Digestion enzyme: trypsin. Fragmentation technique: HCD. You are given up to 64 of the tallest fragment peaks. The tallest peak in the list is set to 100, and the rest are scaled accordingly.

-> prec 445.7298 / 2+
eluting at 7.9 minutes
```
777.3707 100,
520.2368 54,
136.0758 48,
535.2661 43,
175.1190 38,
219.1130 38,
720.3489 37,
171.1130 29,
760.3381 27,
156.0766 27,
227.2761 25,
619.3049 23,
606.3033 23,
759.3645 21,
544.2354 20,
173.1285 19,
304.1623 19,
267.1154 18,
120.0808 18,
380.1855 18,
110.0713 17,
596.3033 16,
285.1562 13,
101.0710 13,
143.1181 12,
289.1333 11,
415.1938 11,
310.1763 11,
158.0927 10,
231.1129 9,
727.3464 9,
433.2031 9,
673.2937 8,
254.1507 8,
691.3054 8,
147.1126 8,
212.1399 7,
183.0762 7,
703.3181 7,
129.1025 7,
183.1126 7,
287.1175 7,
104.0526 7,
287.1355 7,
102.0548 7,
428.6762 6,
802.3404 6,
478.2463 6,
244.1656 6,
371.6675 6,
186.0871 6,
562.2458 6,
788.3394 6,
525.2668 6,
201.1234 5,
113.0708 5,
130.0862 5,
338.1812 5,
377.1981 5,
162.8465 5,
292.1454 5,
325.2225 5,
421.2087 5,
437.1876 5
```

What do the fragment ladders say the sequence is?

The precursor has m/z 445.7298 and charge 2+, which gives a neutral mass of 889.445 Da.

Series: y; read from: C-terminus; start: water plus a proton (19.018):
y1 175.1190: +156.1012 = R
y2 304.1623: +129.0433 = E
y3 433.2031: +129.0408 = E
y4 520.2368: +87.0337 = S
y5 619.3049: +99.0681 = V
y6 720.3489: +101.0440 = T
y7 777.3707: +57.0218 = G
End of the y ladder to MH+: 113.08 = L/I

This spectrum was matched to LGTVSEER, which has a computed mass of 889.451 Da. The steps do not tell L from I, so the letters chosen there are not shown by the ladders.

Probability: 90%
Peaks accounted for: 102.0548 is immonium E | 143.1181 is a2 | 158.0927 is y1-NH3 | 171.1130 is b2 | 173.1285 is int. TV-CO | 175.1190 is y1 | 183.1126 is int. TV-H2O | 201.1234 is int. TV | 244.1656 is a3 | 254.1507 is b3-H2O | 287.1355 is y2-NH3 | 304.1623 is y2 | 380.1855 is y7-H2O 2+ | 415.1938 is y3-H2O | 433.2031 is y3 | 520.2368 is y4 | 619.3049 is y5 | 720.3489 is y6 | 759.3645 is y7-H2O | 777.3707 is y7